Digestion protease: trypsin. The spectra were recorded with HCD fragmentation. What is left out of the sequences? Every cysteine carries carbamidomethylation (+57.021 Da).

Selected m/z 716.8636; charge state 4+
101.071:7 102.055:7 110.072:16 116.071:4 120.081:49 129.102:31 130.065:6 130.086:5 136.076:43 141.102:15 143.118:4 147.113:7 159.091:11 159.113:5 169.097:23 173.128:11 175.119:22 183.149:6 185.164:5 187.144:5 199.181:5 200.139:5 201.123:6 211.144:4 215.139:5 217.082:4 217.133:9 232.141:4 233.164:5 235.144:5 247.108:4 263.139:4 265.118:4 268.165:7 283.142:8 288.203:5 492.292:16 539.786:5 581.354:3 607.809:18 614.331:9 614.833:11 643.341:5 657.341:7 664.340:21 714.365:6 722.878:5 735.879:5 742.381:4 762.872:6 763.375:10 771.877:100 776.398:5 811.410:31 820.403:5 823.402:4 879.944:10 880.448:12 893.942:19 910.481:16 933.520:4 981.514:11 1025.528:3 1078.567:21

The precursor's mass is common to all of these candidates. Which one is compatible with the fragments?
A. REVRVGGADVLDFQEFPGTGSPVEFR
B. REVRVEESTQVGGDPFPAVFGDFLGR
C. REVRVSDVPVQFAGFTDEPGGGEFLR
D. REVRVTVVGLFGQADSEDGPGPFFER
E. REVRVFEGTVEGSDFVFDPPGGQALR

B fits best. Per candidate, the matched b and y ions number 1 for A, 15 for B, 2 for C, 1 for D and 3 for E.

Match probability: 99%
What each peak is: 175.12: y1 | 232.14: y2 | 492.29: y4 | 664.34: y6 | 811.41: y7 | 910.48: y8 | 981.51: y9 | 1078.57: y10 | 539.79: y10²⁺ | 607.81: b10²⁺ | 657.34: b11²⁺ | 714.37: b13²⁺ | 771.88: b14²⁺ | 820.40: b15²⁺ | 893.94: b16²⁺ | 762.87: b14-H2O²⁺ | 141.10: internal PA-CO | 169.10: internal PA | 217.08: internal ES | 268.17: internal PAV | 101.07: imm. Q | 102.06: imm. E | 120.08: imm. F | 763.38: b14-H2O²⁺ isotope